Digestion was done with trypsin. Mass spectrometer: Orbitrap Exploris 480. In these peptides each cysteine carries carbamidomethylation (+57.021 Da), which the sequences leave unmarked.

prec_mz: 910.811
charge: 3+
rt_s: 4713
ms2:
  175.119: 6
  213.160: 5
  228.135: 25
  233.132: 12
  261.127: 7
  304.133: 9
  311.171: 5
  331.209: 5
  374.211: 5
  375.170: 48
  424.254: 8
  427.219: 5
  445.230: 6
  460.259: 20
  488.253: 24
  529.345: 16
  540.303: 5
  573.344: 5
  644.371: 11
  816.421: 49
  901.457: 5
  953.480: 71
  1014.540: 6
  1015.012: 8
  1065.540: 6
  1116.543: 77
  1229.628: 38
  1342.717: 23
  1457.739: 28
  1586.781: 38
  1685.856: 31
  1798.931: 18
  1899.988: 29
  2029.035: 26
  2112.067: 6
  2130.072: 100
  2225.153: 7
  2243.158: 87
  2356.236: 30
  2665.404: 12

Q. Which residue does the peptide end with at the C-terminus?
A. R (arginine).

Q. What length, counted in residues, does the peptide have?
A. Its length is 25 residues.

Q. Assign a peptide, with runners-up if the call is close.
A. AGVM[Oxidation]IITETLVEDLLYHGDDVVGVR (confidence 90%)

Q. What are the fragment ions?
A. y1 (175.12) | internal-LV (213.16) | b3 (228.14) | internal-M[Oxidation]I-CO (233.13) | internal-M[Oxidation]I (261.13) | internal-GVM[Oxidation] (304.13) | b4-CH4SO (311.17) | y3 (331.21) | internal-M[Oxidation]II (374.21) | b4 (375.17) | b5-CH4SO (424.25) | internal-ITET (445.23) | a5 (460.26) | b5 (488.25) | y5 (529.35) | y6 (644.37) | y8 (816.42) | y9 (953.48) | y18++ (1015.01) | y19++ (1065.54) | y10 (1116.54) | y11 (1229.63) | y12 (1342.72) | y13 (1457.74) | y14 (1586.78) | y15 (1685.86) | y16 (1798.93) | y17 (1899.99) | y18 (2029.04) | y19-H2O (2112.07) | y19 (2130.07) | y20-H2O (2225.15) | y20 (2243.16) | y21 (2356.24)

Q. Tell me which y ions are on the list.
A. y1, y3, y5, y6, y8, y9, y10, y11, y12, y13, y14, y15, y16, y17, y18, y19, y20 and y21.

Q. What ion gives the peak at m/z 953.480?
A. For m/z 953.480, the assignment is y9: the last 9 residues (HGDDVVGVR), charge 1+.